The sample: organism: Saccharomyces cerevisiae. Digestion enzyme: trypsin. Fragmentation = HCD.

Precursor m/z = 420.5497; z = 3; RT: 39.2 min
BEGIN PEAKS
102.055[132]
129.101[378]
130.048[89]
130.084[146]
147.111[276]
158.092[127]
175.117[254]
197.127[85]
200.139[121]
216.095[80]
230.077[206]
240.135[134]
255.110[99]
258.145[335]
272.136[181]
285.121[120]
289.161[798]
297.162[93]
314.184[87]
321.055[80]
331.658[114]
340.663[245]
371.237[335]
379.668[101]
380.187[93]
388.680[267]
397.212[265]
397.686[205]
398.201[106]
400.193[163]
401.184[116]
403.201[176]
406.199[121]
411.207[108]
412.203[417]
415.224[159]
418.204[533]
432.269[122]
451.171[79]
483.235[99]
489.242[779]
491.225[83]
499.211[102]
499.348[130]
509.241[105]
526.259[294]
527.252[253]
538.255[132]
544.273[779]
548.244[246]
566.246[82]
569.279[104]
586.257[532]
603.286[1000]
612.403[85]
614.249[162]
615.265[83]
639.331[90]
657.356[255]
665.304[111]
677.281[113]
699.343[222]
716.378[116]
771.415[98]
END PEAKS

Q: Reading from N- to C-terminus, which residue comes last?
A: Arginine, symbol R.

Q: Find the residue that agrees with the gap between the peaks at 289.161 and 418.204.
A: The observed gap, 129.043, agrees with the residue mass of glutamate (E), 129.043.

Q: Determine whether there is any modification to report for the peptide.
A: No.

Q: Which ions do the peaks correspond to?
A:
  603.286 y5
  289.161 y2
  489.242 y4
  544.273 b5
  418.204 y3
  586.257 y5-NH3
  526.259 b5-H2O
  657.356 b6
  175.117 y1
  527.252 b5-NH3
  699.343 y6-NH3
  272.136 y2-NH3
  400.193 y3-H2O
  102.055 E immonium
  158.092 y1-NH3
  200.139 b2
  398.201 b4-NH3
  314.184 b3

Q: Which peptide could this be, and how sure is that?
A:
  KANTEINAENR, 0.99

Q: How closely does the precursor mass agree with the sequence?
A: Theoretical m/z = 420.5495, thus error = +0.5 ppm.

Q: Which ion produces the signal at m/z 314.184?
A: The peak at m/z 314.184 is b3: the first 3 residues (KAN), charge 1+.

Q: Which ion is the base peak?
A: m/z 603.286 is assigned as y5, that is, the last 5 residues (NAENR), charge 1+.